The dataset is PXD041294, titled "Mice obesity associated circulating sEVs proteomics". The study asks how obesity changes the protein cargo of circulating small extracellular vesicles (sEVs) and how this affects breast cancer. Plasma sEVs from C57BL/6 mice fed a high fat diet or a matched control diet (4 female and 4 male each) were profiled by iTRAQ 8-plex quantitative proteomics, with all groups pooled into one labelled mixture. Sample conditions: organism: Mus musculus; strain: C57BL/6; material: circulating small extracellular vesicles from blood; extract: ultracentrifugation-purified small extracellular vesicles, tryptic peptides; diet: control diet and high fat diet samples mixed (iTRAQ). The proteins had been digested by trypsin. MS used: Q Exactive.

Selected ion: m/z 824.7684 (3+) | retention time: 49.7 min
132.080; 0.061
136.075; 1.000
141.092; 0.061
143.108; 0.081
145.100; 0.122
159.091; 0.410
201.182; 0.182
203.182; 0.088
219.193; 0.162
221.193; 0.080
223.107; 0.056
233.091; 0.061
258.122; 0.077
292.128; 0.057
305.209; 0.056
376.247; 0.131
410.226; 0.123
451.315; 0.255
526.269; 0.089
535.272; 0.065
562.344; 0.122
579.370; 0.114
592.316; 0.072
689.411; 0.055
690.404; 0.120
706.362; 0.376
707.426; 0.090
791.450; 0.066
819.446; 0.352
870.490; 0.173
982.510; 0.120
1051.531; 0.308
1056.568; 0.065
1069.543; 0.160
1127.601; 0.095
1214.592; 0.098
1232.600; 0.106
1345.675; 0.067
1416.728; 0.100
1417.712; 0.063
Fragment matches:
| m/z | ion |
|---|---|
| 451.32 | y1 |
| 579.37 | y2 |
| 707.43 | y3 |
| 870.49 | y4 |
| 1056.57 | y5 |
| 1127.60 | y6 |
| 376.25 | b1 |
| 592.32 | b3 |
| 706.36 | b4 |
| 819.45 | b5 |
| 982.51 | b6 |
| 1069.54 | b7 |
| 1232.60 | b8 |
| 1345.68 | b9 |
| 1416.73 | b10 |
| 562.34 | y2-NH3 |
| 690.40 | y3-NH3 |
| 1051.53 | b7-H2O |
| 1214.59 | b8-H2O |
| 791.45 | a5 |
| 258.12 | internal AW |
| 292.13 | internal YQ |
| 136.08 | imm. Y |
| 159.09 | imm. W |
| 305.21 | whole tag |
Interpretation: [iTRAQ8plex]-ASENIYSYLAWYQQK[iTRAQ8plex] (99%)
Modified residues: an iTRAQ 8-plex tag on the N-terminus and an iTRAQ 8-plex tag on K15 | Calculated mass: 2471.2946 Da | Precursor error: -4.6 ppm | Bonds covered: 13 of 14 | Measured neutral mass: 2471.283 Da | Order not fixed by the main ion series: S2-E3